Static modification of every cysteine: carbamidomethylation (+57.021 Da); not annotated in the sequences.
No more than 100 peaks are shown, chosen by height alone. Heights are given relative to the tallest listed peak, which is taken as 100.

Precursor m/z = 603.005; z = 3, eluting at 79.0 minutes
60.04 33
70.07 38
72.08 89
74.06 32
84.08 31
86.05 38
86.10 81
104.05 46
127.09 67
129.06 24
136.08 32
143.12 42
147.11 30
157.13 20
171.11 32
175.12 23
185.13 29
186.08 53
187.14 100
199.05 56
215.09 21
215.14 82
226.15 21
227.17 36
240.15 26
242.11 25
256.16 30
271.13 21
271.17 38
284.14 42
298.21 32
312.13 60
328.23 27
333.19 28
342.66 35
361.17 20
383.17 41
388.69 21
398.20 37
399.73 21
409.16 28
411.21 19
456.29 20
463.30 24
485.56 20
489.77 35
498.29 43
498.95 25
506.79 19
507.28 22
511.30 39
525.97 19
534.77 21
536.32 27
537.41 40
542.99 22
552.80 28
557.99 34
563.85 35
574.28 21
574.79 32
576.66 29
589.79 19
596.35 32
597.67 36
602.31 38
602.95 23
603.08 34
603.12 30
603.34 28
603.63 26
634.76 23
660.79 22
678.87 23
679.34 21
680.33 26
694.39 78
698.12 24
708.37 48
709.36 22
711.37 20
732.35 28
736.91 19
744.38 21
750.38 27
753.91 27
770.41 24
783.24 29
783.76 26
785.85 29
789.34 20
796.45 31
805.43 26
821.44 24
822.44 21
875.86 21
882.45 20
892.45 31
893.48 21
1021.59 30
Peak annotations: no assignments
Suggested sequence: no reliable match
Neutral mass: 1805.993 Da

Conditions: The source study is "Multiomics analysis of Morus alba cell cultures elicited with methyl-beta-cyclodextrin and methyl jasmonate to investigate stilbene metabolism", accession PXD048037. Organism: Morus alba. Sample details: material: suspension culture cells; extract: total protein, phenol extraction, tryptic digest. The enzyme used for digestion was trypsin. The instrument was 6550 iFunnel Q-TOF LC/MS, and the fragmentation method was CID.